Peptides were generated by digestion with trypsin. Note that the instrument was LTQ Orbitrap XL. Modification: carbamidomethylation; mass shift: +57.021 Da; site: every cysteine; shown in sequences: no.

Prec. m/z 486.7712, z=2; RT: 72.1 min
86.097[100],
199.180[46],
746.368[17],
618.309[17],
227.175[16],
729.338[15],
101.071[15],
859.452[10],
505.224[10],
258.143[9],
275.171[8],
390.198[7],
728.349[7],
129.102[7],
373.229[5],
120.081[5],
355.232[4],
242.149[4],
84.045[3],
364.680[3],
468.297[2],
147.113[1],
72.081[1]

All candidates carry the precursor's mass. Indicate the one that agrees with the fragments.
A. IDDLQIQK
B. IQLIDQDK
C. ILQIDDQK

Selected: C, ILQIDDQK. Matched b and y ions per candidate: 3 for A, 7 for B and 9 for C.

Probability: 0.99
Ions assigned: 86.10 [imm. L/I], 199.18 [a2], 746.37 [y6], 618.31 [y5], 227.18 [b2], 729.34 [y6-17], 101.07 [imm. Q], 859.45 [y7], 505.22 [y4], 258.14 [y2-17], 275.17 [y2], 390.20 [y3], 129.10 [y1-18], 355.23 [b3], 242.15 [internal LQ], 84.05 [imm. Q-17], 364.68 [y6-18^2], 147.11 [y1]